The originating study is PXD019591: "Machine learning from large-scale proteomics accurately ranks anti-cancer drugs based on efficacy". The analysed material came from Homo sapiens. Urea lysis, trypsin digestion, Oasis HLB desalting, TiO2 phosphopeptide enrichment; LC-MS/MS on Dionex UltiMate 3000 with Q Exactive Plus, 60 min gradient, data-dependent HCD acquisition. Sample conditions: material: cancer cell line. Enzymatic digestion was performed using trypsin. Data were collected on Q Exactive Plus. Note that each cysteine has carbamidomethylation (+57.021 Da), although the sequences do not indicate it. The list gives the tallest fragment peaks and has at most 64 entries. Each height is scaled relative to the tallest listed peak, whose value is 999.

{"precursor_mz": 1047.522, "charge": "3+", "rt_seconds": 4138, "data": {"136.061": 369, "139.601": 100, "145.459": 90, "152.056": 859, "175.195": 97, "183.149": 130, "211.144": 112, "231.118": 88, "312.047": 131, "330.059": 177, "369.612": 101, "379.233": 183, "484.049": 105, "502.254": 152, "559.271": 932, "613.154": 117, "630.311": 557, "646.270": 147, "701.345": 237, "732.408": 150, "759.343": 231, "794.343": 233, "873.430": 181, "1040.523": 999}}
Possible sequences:
* LPS(ph)PLGNPALPLVSAVSNSSQGTTAAAGPEEK: 85%
* another sequence or form: 15%
Chemical formula: C132H219N36O50P | Calculated mass: 3139.5438 Da | Explained intensity: 57% | Species: Homo sapiens | Measured neutral mass: 3139.544 Da | Order taken from the database: L1-P2, S3-N7, P8-L10, P11-T23, T24-A25, P29-K32
Peaks accounted for:
183.15: a2
211.14: b2
379.23: internal PALP
502.25: y4
559.27: y5
630.31: y6
701.35: y7
759.34: b7
873.43: y9
1040.52: b10